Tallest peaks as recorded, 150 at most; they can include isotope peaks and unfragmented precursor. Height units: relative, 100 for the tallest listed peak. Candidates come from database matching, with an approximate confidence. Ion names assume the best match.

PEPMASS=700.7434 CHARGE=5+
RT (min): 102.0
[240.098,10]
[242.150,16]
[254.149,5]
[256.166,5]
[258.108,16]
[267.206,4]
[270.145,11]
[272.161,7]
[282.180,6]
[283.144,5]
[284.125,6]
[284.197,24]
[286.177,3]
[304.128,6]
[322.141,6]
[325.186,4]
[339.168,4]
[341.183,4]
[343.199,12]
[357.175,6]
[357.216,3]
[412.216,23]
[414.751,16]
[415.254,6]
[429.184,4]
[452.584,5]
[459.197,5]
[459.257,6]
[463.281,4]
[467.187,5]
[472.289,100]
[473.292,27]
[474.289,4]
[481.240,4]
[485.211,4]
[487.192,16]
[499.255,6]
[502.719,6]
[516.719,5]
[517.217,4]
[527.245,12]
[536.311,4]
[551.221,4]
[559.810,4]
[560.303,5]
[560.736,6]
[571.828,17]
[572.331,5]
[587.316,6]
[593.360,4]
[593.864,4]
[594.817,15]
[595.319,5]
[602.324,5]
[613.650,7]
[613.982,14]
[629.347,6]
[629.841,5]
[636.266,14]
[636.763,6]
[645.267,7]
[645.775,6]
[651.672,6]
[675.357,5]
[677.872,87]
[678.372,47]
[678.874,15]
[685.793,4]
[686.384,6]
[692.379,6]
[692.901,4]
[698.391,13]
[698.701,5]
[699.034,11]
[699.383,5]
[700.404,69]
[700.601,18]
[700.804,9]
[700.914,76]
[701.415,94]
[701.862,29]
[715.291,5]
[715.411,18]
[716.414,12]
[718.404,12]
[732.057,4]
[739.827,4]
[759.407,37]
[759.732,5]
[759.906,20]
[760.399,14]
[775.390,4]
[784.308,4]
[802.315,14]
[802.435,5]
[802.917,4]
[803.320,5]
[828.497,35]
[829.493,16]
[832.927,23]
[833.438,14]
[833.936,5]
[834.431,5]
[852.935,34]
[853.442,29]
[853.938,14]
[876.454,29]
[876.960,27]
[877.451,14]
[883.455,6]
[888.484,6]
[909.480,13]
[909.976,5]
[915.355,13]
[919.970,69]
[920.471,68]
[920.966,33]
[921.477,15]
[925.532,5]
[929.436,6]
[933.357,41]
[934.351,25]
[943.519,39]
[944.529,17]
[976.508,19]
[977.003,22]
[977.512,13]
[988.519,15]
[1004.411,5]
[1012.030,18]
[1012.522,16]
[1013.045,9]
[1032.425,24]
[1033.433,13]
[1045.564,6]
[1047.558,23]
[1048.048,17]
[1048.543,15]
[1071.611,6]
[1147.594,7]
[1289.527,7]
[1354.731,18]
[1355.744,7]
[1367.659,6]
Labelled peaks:
472.29  y4
587.32  y5
715.41  y6
828.50  y7
414.75  y7 2+
943.52  y8
1071.61  y9
536.31  y9 2+
571.83  y10 2+
629.35  y11 2+
1354.73  y12
677.87  y12 2+
759.41  y13 2+
832.93  y14 2+
876.45  y15 2+
919.97  y16 2+
613.65  y16 3+
976.51  y17 2+
1012.03  y18 2+
1047.56  y19 2+
698.70  y19 3+
1147.59  y21 2+
487.19  b4
715.29  b6
802.32  b7
933.36  b8
467.19  b8 2+
1032.43  b9
516.72  b9 2+
698.39  y6-NH3
784.31  b7-H2O
915.36  b8-H2O
551.22  b10-H2O 2+
1289.53  b12-H2O
645.27  b12-H2O 2+
322.14  a3
459.20  a4
242.15  VAA internal
254.15  TVA-H2O internal
256.17  AAL internal
272.16  TVA internal
284.13  PDA internal
341.18  KDP internal
343.20  TVAA internal
357.22  KN[Deamidated]I internal
412.22  PDAK internal
527.25  PDAKN[Deamidated] internal
415.25  y7 2+ M+1
473.29  y4 M+1
517.22  b9 2+ M+1
572.33  y10 2+ M+1
613.98  y16 3+ M+1
678.37  y12 2+ M+1
678.87  y12 2+ M+2
699.03  y19 3+ M+1
716.41  y6 M+1
759.91  y13 2+ M+1
803.32  b7 M+1
829.49  y7 M+1
876.96  y15 2+ M+1
920.47  y16 2+ M+1
920.97  y16 2+ M+2
944.53  y8 M+1
977.00  y17 2+ M+1
977.51  y17 2+ M+2
1033.43  b9 M+1
1355.74  y12 M+1
First choice: YDAHPMSMVSSTVAALSSFYPDAKN[Deamidated]IKDPLSR [near certain]
Elemental formula: C154H239N39O50S2
Bonds covered: 22 of 31
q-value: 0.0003
Taxon: Myxococcus xanthus
Observed mass: 3498.681 Da
Residues the ladder does not order: Y1-H4, P5-M6, T12-V13, P29-R32

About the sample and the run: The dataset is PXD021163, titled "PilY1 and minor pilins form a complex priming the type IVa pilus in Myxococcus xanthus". Sampled organism(s): Myxococcus xanthus DK 1622. Cells lysed in 2% SLS at 95 °C, reduced (TCEP), alkylated (iodoacetamide), acetone precipitated, trypsin digested, C18 desalted; nanoLC C18 120 min gradient on Q Exactive Plus, data-dependent MS/MS, label-free quantification (iBAQ). Sample conditions: strain: DK1622 derivative. For digestion, trypsin was used.